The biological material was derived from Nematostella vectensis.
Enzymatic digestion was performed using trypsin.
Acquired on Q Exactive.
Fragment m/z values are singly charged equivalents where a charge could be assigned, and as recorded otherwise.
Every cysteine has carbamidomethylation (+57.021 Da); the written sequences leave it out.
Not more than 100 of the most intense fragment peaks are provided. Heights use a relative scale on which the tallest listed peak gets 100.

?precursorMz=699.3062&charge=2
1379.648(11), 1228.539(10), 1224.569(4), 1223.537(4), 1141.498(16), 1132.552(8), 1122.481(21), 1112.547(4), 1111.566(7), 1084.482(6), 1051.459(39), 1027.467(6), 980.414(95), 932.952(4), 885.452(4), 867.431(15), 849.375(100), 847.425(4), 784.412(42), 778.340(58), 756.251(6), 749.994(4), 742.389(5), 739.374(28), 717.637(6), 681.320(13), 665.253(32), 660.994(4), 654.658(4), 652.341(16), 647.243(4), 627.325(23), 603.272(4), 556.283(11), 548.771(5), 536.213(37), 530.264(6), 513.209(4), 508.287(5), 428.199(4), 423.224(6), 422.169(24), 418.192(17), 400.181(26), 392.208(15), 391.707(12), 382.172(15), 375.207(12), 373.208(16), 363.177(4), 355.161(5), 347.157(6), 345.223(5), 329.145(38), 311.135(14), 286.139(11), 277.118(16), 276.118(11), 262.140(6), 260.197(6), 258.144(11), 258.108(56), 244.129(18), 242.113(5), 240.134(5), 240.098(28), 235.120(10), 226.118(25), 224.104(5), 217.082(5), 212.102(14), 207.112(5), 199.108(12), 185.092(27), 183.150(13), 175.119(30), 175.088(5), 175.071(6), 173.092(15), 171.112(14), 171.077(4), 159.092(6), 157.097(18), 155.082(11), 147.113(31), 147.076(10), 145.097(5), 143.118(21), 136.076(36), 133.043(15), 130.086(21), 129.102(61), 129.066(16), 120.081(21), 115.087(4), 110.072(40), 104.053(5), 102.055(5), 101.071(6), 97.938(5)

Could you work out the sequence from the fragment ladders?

The precursor ion at m/z 699.3062 carries charge 2+, so its neutral mass is 1396.598 Da.

y series (read from the C-terminus; start 19.018, water plus a proton):
y1 147.113: +128.095 = K
y2 262.140: +115.027 = D
y3 422.169: +160.029 = C(+57.02)
y4 536.213: +114.044 = N
y5 665.253: +129.040 = E
y6 778.340: +113.087 = L/I
y7 849.375: +71.035 = A
y8 980.414: +131.039 = M
y9 1051.459: +71.045 = A
y10 1122.481: +71.022 = A
y11 1223.537: +101.056 = T
From the final y ion to the full peptide (MH+): 174.07 = tentatively S + S

b series | from N-terminus | start H+ (1.007):
b2 175.071: +174.064 = tentatively S + S
b3 276.118: +101.047 = T
b4 347.157: +71.039 = A
b5 418.192: +71.035 = A

Together the steps give (174.064 Da)TAAMALENCDK, with each open stretch written as its mass. L stands for leucine or isoleucine, which have the same mass.

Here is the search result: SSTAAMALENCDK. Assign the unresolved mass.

SS weighs 174.064, for the gap of 174.064.
Its calculated mass is 1396.596 Da, and the precursor gives 1396.598.

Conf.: 99%
Interpreted peaks: y1 at 147.113; y2 at 262.140; y3 at 422.169; y4 at 536.213; y5 at 665.253; y6 at 778.340; y7 at 849.375; y8 at 980.414; y9 at 1051.459; y10 at 1122.481; y11 at 1223.537; b2 at 175.071; b3 at 276.118; b4 at 347.157; b5 at 418.192; y1-H2O at 129.102; y1-NH3 at 130.086; y2-H2O at 244.129; y5-H2O at 647.243; y11-H2O^2 at 603.272; b3-H2O at 258.108; b4-H2O at 329.145; b5-H2O at 400.181; a2 at 147.076; internal TA-CO at 145.097; internal TA-H2O at 155.082; internal TA at 173.092; E immonium at 102.055; M immonium at 104.053; C(cam) immonium at 133.043